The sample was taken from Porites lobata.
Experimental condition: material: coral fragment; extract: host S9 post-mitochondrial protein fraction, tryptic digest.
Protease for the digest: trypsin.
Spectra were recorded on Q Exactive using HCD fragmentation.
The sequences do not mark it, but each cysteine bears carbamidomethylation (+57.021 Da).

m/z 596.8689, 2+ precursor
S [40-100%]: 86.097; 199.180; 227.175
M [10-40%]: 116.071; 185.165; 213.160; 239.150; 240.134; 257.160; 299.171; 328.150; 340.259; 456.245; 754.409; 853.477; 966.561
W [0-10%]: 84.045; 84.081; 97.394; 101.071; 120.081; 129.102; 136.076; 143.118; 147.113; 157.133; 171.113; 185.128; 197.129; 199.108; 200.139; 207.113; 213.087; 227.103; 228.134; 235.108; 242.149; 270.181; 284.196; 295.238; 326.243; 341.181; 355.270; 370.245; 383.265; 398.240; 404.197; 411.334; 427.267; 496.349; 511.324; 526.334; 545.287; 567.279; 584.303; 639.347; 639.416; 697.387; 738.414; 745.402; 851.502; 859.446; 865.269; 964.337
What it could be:
- IIIVGIQKPDP (confidence 99%)
PTMs: none | Elemental formula: C56H97N13O15 | Precursor error: +0.5 ppm | Backbone bonds with an ion: 8 of 10 | Source protein: VWFA domain-containing protein (PLOB_00009180, A0ABN8QPX3) | Location: 179-189 | Protein's organism: Porites lobata | Precursor neutral mass: 1191.723 Da
Assigned peaks: 116.07: y1, 328.15: y3, 456.25: y4, 584.30: y5, 697.39: y6, 754.41: y7, 853.48: y8, 966.56: y9, 227.18: b2, 340.26: b3, 496.35: b5, 213.09: y2-H2O, 567.28: y5-NH3, 199.18: a2, 143.12: int. GI-CO, 171.11: int. GI, 185.17: int. IV-CO, 213.16: int. IV, 242.15: int. IQ, 257.16: int. QK, 270.18: int. IVG, 299.17: int. GIQ, 326.24: int. IIV, 341.18: int. KPD, 370.25: int. IQK, 383.27: int. IIVG, 398.24: int. VGIQ, 427.27: int. GIQK, 84.05: Q-NH3 immonium, 84.08: K-NH3 immonium, 86.10: L/I immonium, 101.07: Q immonium